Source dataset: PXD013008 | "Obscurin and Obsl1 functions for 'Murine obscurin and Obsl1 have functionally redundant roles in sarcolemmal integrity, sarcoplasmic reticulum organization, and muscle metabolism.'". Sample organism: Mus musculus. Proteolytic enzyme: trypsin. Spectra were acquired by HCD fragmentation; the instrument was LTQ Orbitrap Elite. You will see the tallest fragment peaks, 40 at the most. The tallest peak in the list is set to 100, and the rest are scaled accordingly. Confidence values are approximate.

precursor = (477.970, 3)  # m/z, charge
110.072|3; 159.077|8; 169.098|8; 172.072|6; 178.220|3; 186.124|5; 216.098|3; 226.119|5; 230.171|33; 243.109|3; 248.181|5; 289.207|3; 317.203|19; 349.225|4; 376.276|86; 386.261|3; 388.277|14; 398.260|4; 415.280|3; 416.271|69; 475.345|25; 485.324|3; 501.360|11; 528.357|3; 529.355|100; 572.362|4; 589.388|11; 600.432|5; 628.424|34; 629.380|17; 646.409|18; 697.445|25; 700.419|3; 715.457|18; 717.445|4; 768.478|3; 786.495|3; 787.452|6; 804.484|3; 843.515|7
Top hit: (tmt)-SVLVSAGNVK(tmt), 99%
Modified residues: a TMT 6/10/11-plex tag on the N-terminus and a TMT 6/10/11-plex tag on K10; Chemical formula: C58[13C]8H116N14[15N]2O18; Calculated monoisotopic mass: 1430.8863 Da; Share of listed intensity explained: 92%; Bond coverage: 9 of 9; Source protein: Cytoplasmic dynein 1 heavy chain 1 (Dync1h1, Q9JHU4); Location: 2093-2102; Organism: Mus musculus; Observed mass: 1430.888 Da; Residues the ladder does not order: none
Matched peaks:
110.072|3 = none; 159.077|8 = SA internal; 169.098|8 = none; 172.072|6 = GN internal; 178.220|3 = none; 186.124|5 = none; 216.098|3 = SAG internal; 226.119|5 = none; 230.171|33 = cleaved tag; 243.109|3 = AGN internal; 248.181|5 = none; 289.207|3 = a1; 317.203|19 = b1; 349.225|4 = none; 376.276|86 = y1; 386.261|3 = none; 388.277|14 = a2; 398.260|4 = b2-H2O; 415.280|3 = none; 416.271|69 = b2; 475.345|25 = y2; 485.324|3 = none; 501.360|11 = a3; 528.357|3 = none; 529.355|100 = b3; 572.362|4 = y3-NH3; 589.388|11 = y3; 600.432|5 = a4; 628.424|34 = b4; 629.380|17 = y4-NH3; 646.409|18 = y4; 697.445|25 = b5-H2O; 700.419|3 = y5-NH3; 715.457|18 = b5; 717.445|4 = y5; 768.478|3 = b6-H2O; 786.495|3 = b6; 787.452|6 = y6-NH3; 804.484|3 = y6; 843.515|7 = b7